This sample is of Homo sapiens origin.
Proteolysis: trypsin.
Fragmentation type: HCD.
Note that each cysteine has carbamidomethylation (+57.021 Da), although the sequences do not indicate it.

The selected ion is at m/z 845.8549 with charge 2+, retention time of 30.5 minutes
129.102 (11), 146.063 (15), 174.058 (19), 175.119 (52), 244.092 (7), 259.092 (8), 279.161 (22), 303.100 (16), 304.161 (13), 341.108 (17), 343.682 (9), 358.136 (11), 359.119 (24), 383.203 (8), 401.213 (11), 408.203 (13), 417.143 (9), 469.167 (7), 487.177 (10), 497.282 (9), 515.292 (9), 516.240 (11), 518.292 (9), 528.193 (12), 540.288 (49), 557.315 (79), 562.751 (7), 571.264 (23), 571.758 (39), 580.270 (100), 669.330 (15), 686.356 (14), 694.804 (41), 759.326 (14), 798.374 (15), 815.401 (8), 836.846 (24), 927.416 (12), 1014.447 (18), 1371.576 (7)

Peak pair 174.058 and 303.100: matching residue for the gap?
Taking the difference yields 129.042, in agreement with glutamate (E), residue mass 129.043.

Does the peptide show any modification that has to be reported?
Yes. On the peptide: acetylation on the N-terminus.

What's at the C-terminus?
It is arginine (R).

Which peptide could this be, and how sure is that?
(+42.01)-MEGGDQSEEEPRER (confidence 0.99)

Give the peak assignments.
580.270 y9 2+, 557.315 y4, 175.119 y1, 540.288 y4-NH3, 694.804 y12 2+, 571.758 y9-NH3 2+, 359.119 internal EGGD, 836.846 p-H2O 2+, 571.264 y9-H2O 2+, 174.058 b1, 1014.447 y8-NH3, 303.100 b2, 146.063 a1, 798.374 y6-NH3, 669.330 y5-NH3, 686.356 y5, 759.326 y13 2+, 304.161 y2, 927.416 y7-NH3, 516.240 y8 2+, 358.136 internal GGDQ, 417.143 b4, 815.401 y6, 383.203 internal EPR, 259.092 internal EE, 1371.576 y12-NH3, 244.092 internal DQ

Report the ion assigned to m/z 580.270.
mz=580.270; ion=y9 2+; description=the last 9 residues (QSEEEPRER), charge 2+